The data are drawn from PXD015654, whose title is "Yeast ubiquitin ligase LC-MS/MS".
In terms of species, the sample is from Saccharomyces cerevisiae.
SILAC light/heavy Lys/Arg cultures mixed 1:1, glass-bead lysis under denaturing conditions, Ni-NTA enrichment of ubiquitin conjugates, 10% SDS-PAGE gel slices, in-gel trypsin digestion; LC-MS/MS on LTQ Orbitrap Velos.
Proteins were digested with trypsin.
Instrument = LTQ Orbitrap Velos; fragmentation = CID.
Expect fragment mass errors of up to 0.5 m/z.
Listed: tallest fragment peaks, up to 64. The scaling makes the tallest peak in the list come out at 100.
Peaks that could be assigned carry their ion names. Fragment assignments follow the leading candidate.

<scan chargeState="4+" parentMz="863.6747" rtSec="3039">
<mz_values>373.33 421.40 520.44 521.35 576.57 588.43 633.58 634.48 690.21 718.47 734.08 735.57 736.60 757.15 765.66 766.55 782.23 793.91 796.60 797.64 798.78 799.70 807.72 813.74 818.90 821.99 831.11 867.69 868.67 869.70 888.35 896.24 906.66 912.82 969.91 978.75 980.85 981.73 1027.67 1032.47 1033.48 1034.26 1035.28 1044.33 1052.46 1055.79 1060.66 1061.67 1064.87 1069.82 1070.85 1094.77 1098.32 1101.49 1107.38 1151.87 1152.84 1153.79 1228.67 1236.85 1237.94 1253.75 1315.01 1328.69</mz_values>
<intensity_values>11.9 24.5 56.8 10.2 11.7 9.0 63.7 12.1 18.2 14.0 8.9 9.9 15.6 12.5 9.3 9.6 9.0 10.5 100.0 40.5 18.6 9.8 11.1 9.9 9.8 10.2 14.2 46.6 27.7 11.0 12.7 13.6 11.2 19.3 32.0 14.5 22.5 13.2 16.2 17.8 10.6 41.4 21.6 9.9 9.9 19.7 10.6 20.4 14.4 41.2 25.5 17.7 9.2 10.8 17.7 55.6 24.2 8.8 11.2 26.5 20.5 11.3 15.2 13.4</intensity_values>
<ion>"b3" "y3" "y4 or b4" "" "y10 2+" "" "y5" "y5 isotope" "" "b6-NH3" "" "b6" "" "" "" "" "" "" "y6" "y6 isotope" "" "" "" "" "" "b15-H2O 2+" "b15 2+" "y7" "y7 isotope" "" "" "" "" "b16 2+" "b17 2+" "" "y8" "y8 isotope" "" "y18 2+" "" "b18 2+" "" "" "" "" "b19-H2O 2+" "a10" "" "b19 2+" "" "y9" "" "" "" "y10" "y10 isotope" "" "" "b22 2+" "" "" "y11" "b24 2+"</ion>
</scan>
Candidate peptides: {"FPQFSQPAEGYHGTIYNEAYGNLAYIVHVR(+10)": 0.99}
Molecular formula: C154[13C]6H225N37[15N]4O45
Precursor mass error: +1.0 ppm
Matched intensity: 64%
Cleavages seen: 15 of 29
Neutral mass: 3450.670 Da
Order not shown by the fragments: F1-Q3, F4-Q6, P7-H12, G13-I15, I26-V27, H28-R30